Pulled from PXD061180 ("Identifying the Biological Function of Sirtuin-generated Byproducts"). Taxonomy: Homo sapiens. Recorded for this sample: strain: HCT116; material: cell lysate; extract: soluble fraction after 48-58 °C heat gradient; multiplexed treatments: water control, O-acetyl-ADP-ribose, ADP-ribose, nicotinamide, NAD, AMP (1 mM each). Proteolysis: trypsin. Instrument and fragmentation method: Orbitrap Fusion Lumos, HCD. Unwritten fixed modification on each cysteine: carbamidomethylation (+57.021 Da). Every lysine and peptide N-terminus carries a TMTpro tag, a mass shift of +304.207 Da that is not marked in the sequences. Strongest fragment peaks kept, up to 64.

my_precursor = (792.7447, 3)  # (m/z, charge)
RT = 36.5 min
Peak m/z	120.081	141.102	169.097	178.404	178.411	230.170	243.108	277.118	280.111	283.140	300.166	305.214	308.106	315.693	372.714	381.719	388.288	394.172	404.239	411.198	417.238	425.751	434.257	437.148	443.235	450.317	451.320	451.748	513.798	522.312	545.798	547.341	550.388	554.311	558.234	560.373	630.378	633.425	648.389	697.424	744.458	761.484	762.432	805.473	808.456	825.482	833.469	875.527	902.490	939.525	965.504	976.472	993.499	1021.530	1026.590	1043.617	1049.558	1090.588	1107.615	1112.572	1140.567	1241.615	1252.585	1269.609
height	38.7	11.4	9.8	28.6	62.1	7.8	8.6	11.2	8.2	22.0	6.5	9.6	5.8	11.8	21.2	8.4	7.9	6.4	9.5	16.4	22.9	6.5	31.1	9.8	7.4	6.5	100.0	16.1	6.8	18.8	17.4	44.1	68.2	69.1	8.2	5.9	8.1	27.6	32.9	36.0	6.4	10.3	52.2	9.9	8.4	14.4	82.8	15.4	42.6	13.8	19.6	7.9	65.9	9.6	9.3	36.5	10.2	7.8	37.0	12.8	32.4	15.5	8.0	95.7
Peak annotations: y1 451.320; y2 550.388; y3 697.424; y4 825.482; y5 939.525; y7 1107.615; y7++ 554.311; b1 434.257; b2 547.341; b3 648.389; b4 762.432; b5 833.469; b6 993.499; b7 1140.567; b8 1269.609; y3-CH4SO 633.425; y4-CH4SO 761.484; y4-NH3 808.456; y5-CH4SO 875.527; y7-CH4SO 1043.617; y7-NH3 1090.588; y7-CH4SO++ 522.312; y7-NH3++ 545.798; b3-H2O 630.378; b6-NH3 976.472; b8-NH3 1252.585; a5 805.473; a6 965.504; a7 1112.572; a8 1241.615; int(PA-CO) 141.102; int(PA) 169.097; int(NQ) 243.108; int(FE) 277.118; int(CF-CO) 280.111; int(PAN) 283.140; int(CF) 308.106; int(PANQ) 411.198; int(CFE) 437.148; int(PANQM[+15.9949]) 558.234; imm(F) 120.081; intact tag 305.214
Leading candidate: EITNACFEPANQM[+15.9949]VK
Confidence: high
PTMs: oxidation on M13 | Formula: C90[13C]14H168N22[15N]4O32S2 | Calculated mass: 2375.2110 Da | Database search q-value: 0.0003